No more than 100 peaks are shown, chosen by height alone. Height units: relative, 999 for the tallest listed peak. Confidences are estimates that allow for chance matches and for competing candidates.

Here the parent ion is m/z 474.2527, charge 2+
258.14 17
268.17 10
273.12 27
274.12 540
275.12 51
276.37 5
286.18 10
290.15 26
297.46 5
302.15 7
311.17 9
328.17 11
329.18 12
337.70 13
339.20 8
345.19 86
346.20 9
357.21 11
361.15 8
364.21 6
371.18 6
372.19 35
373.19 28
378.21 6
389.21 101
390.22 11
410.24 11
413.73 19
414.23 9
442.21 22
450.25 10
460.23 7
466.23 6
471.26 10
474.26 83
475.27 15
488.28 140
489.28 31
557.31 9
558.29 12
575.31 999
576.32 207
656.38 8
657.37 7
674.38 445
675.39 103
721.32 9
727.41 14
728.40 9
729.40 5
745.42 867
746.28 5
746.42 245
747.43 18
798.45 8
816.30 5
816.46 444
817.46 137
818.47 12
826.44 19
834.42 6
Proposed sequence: MAAVSVVDR
Estimated probability: 0.99
Elemental formula: C39H70N12O13S
Share of listed intensity explained: 91%
Backbone bonds with an ion: 7 of 8
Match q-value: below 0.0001
Protein's organism: Myxococcus xanthus
Residues the ladder does not order: D8-R9
Assigned peaks:
  258.14 internal AVS
  268.17 internal VSV-18
  273.12 y2-17
  274.12 b3
  275.12 b3+i
  286.18 internal VSV
  290.15 y2
  329.18 y6-17^2
  337.70 y6^2
  357.21 internal AVSV
  364.21 y7-18^2
  372.19 y3-17
  389.21 y3
  390.22 y3+i
  442.21 b5-18
  471.26 y4-17
  488.28 y4
  489.28 y4+i
  557.31 y5-18
  558.29 y5-17
  575.31 y5
  576.32 y5+i
  656.38 y6-18
  674.38 y6
  675.39 y6+i
  727.41 y7-18
  745.42 y7
  746.42 y7+i
  747.43 y7+2i
  798.45 y8-18
  816.46 y8
  817.46 y8+i

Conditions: Species sampled: Myxococcus xanthus DK 1622. Recorded for this sample: strain: DK1622 background; material: cells. The protease used was trypsin. Spectra were acquired by HCD fragmentation; the instrument was Orbitrap Exploris 480.